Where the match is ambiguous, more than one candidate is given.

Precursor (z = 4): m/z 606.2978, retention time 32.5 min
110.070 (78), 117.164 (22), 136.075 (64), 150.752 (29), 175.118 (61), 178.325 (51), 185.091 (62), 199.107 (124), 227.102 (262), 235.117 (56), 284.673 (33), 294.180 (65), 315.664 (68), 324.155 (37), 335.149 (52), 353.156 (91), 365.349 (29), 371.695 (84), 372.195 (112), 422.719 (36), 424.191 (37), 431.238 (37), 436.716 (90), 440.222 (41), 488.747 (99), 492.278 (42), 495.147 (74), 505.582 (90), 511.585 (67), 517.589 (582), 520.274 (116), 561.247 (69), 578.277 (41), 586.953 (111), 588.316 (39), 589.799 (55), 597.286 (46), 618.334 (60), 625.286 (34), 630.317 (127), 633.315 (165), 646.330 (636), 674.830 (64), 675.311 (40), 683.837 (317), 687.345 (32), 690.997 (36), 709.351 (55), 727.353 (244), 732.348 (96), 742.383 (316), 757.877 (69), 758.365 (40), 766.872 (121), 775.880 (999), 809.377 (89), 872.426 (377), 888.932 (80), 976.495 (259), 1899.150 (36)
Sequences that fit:
* NTHPPVPEPSTSTTPHPSSPAQR, near certain
Chemical formula: C103H160N32O36 | Calculated monoisotopic mass: 2421.1673 Da | Precursor mass error: -2.1 ppm | Intensity explained: 78% | Bonds covered: 12 of 22 | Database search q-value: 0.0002 | Precursor neutral mass: 2421.162 Da | Residues the ladder does not order: N1-H3, P4-V6, P17-Q22
Ion assignments:
m/z 175.118: y1
m/z 742.383: y7
m/z 371.695: y7^2+
m/z 440.222: y8^2+
m/z 976.495: y9
m/z 488.747: y9^2+
m/z 589.799: y11^2+
m/z 633.315: y12^2+
m/z 683.837: y13^2+
m/z 727.353: y14^2+
m/z 775.880: y15^2+
m/z 517.589: y15^3+
m/z 888.932: y17^2+
m/z 353.156: b3
m/z 646.330: b6
m/z 372.195: b7^2+
m/z 872.426: b8
m/z 436.716: b8^2+
m/z 674.830: y13-H2O^2+
m/z 766.872: y15-H2O^2+
m/z 335.149: b3-H2O
m/z 618.334: a6
m/z 185.091: internal PS
m/z 199.107: internal TP
m/z 227.102: internal PE
m/z 235.117: internal HP
m/z 294.180: internal PPV
m/z 324.155: internal PEP
m/z 431.238: internal HPPV
m/z 520.274: internal PPVPE
m/z 110.070: imm(H)

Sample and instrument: Species in the dataset: Yarrowia lipolytica and Rhodotorula toruloides. Experimental condition: strain: IFO0880; material: cells; method: label-free data-dependent acquisition, Orbitrap Fusion Lumos. Digestion: trypsin. Ions fragmented via HCD.